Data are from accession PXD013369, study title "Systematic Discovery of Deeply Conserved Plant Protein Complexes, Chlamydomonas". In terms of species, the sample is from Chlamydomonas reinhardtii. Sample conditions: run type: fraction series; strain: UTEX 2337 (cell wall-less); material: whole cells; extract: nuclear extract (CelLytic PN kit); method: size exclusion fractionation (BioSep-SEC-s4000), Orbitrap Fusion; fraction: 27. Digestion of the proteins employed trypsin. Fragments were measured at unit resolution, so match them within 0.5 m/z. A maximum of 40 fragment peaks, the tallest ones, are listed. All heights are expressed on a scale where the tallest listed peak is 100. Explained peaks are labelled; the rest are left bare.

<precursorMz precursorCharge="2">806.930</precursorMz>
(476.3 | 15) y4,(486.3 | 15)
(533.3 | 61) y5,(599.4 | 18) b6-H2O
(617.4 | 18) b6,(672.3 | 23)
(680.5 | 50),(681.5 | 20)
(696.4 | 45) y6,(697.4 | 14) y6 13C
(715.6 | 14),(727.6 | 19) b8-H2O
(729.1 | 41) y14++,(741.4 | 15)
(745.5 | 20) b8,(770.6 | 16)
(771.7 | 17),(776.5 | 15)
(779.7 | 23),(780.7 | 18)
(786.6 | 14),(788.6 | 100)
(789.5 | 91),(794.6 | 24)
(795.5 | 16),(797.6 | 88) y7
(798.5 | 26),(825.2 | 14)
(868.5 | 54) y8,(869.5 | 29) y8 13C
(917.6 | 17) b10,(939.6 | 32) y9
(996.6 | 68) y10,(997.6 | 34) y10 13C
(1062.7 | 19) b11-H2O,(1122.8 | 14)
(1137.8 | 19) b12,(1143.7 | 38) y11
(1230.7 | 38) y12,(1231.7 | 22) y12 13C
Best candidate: GVLLSFGAATYGMLGR, 99%
Theoretical neutral mass: 1611.8443 Da; Bonds covered: 10 of 15; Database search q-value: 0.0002; Protein's organism: Chlamydomonas reinhardtii; Neutral mass: 1611.845 Da